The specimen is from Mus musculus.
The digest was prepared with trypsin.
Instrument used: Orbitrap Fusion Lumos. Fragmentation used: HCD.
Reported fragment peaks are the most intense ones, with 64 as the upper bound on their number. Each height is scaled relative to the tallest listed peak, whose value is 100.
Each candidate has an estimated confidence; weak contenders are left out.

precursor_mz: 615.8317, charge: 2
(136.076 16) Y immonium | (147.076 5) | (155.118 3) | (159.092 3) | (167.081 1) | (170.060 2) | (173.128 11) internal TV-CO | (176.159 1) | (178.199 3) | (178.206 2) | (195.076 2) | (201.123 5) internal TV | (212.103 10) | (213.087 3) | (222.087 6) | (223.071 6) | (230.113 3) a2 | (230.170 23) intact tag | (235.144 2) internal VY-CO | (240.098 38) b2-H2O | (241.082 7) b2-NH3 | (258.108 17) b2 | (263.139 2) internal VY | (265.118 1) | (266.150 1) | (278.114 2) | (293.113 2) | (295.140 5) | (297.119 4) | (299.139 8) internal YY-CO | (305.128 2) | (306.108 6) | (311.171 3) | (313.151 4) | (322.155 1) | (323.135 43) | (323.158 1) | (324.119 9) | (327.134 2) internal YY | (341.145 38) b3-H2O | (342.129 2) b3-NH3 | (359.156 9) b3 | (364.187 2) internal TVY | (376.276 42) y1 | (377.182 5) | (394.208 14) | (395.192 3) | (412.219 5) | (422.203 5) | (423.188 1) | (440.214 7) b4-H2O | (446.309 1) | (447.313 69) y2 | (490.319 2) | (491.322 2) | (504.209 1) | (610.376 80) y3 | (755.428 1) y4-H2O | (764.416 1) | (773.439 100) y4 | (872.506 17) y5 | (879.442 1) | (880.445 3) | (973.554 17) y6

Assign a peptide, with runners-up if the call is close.
- EQTVYYAK[TMT6plex] [99%]